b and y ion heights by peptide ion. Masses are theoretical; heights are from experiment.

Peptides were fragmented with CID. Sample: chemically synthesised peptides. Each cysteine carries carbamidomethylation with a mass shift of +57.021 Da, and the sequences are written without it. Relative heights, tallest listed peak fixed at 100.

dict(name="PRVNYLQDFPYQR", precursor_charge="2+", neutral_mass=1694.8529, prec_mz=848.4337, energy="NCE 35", ions=[(563.294,5,"y4"),(630.336,1,"b5"),(710.362,100,"y5"),(743.420,2,"b6"),(799.907,2,"y12^2+"),(825.389,4,"y6"),(871.478,3,"b7"),(953.448,2,"y7"),(986.505,98,"b8"),(1066.532,3,"y8"),(1133.574,6,"b9"),(1229.595,2,"y9"),(1343.638,2,"y10"),(1393.690,1,"b11"),(1442.706,3,"y11"),(1521.749,2,"b12")])

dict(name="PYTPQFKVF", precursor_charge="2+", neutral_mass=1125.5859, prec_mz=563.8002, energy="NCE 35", ions=[(166.086,6,"y1"),(261.123,15,"b2"),(265.155,8,"y2"),(270.663,2,"y4^2+"),(334.692,2,"y5^2+"),(362.171,28,"b3"),(383.218,4,"y6^2+"),(393.250,13,"y3"),(431.727,8,"b7^2+"),(433.742,5,"y7^2+"),(459.224,5,"b4"),(481.261,100,"b8^2+"),(540.318,9,"y4"),(587.282,2,"b5"),(734.351,12,"b6"),(765.429,39,"y6"),(862.446,14,"b7"),(866.477,27,"y7"),(961.514,18,"b8"),(1029.540,2,"y8")])

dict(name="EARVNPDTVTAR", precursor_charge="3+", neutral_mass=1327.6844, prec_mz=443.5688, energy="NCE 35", ions=[(246.156,7,"y2"),(274.164,13,"y5^2+"),(347.204,100,"y3"),(380.203,40,"y7^2+"),(391.693,33,"b7^2+"),(437.225,27,"y8^2+"),(491.751,13,"b9^2+"),(547.320,60,"y5"),(570.299,20,"b5")])

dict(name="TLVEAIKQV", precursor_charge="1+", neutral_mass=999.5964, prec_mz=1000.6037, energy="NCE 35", ions=[(314.207,2,"b3"),(374.240,15,"y3"),(443.250,3,"b4"),(487.324,7,"y4"),(514.287,33,"b5"),(558.361,7,"y5"),(627.371,46,"b6"),(687.404,7,"y6"),(755.466,9,"b7"),(786.472,5,"y7"),(883.525,100,"b8")])

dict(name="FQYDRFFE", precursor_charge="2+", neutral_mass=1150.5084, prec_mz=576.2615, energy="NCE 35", ions=[(276.134,40,"b2"),(295.129,10,"y2"),(429.201,3,"b6^2+"),(439.198,6,"b3"),(442.197,3,"y3"),(502.735,26,"b7^2+"),(554.225,6,"b4"),(598.298,4,"y4"),(710.326,6,"b5"),(713.325,16,"y5"),(857.394,14,"b6"),(876.389,100,"y6"),(1004.462,20,"b7")])

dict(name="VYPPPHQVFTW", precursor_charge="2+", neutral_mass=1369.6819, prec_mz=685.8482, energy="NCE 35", ions=[(263.139,2,"b2"),(306.145,2,"y2"),(453.213,3,"y3"),(554.782,100,"y9^2+"),(636.314,1,"y10^2+"),(1011.505,2,"y8"),(1108.557,7,"y9")])

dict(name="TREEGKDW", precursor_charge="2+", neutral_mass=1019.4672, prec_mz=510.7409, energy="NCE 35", ions=[(205.097,15,"y1"),(258.156,4,"b2"),(320.124,36,"y2"),(351.182,4,"b6^2+"),(387.199,9,"b3"),(408.696,100,"b7^2+"),(448.219,3,"y3"),(460.217,2,"y7^2+"),(505.241,4,"y4"),(516.241,9,"b4"),(573.263,11,"b5"),(634.283,2,"y5"),(701.358,65,"b6"),(763.326,3,"y6"),(816.385,33,"b7")])

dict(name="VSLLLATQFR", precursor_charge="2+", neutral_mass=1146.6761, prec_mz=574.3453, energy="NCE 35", ions=[(175.119,3,"y1"),(187.108,1,"b2"),(300.192,8,"b3"),(322.187,53,"y2"),(368.211,4,"y6^2+"),(413.276,26,"b4"),(424.753,4,"y7^2+"),(450.246,28,"y3"),(481.295,20,"y8^2+"),(524.811,4,"y9^2+"),(526.360,43,"b5"),(551.294,69,"y4"),(597.397,25,"b6"),(622.331,100,"y5"),(698.445,12,"b7"),(735.415,79,"y6"),(826.503,37,"b8"),(848.499,24,"y7"),(961.583,7,"y8"),(973.572,11,"b9"),(1048.615,2,"y9")])

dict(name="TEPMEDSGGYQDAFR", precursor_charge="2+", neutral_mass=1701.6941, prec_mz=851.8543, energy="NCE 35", ions=[(393.224,1,"y3"),(508.251,1,"y4"),(636.310,2,"y5"),(736.809,100,"y13^2+"),(913.416,3,"y8"),(1000.448,3,"y9"),(1115.475,4,"y10"),(1244.518,2,"y11"),(1472.611,2,"y13")])

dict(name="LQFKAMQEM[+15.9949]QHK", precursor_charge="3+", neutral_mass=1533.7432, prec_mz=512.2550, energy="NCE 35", ions=[(242.150,16,"b2"),(389.218,1,"b3"),(408.687,2,"y6^2+"),(424.228,1,"b7^2+"),(474.207,1,"y7^2+"),(559.266,5,"y4"),(573.773,11,"y9^2+"),(647.308,100,"y10^2+"),(688.308,5,"y5"),(694.826,6,"b11^2+"),(711.337,23,"y11^2+"),(719.391,2,"b6"),(816.367,2,"y6"),(1018.444,2,"y8")])

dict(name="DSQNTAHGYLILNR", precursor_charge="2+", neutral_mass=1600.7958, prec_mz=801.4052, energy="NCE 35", ions=[(289.162,2,"y2"),(331.125,2,"b3"),(402.246,20,"y3"),(493.283,11,"y8^2+"),(515.330,15,"y4"),(528.801,13,"y9^2+"),(546.215,9,"b5"),(579.325,2,"y10^2+"),(617.253,13,"b6"),(628.414,26,"y5"),(636.346,15,"y11^2+"),(657.328,4,"b12^2+"),(700.376,11,"y12^2+"),(714.349,11,"b13^2+"),(743.892,100,"y13^2+"),(754.311,35,"b7"),(811.333,4,"b8"),(848.499,78,"y7"),(974.396,15,"b9"),(985.558,65,"y8"),(1056.595,33,"y9"),(1087.480,15,"b10"),(1157.643,20,"y10"),(1200.564,20,"b11"),(1271.686,9,"y11"),(1313.648,9,"b12"),(1427.691,4,"b13")])

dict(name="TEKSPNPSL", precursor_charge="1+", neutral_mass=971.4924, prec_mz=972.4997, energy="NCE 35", ions=[(316.187,46,"y3"),(359.193,4,"b3"),(430.230,7,"y4"),(446.225,19,"b4"),(527.282,100,"y5"),(543.277,4,"b5"),(614.314,50,"y6"),(657.320,56,"b6"),(742.409,56,"y7"),(754.373,4,"b7"),(841.405,22,"b8"),(871.452,2,"y8")])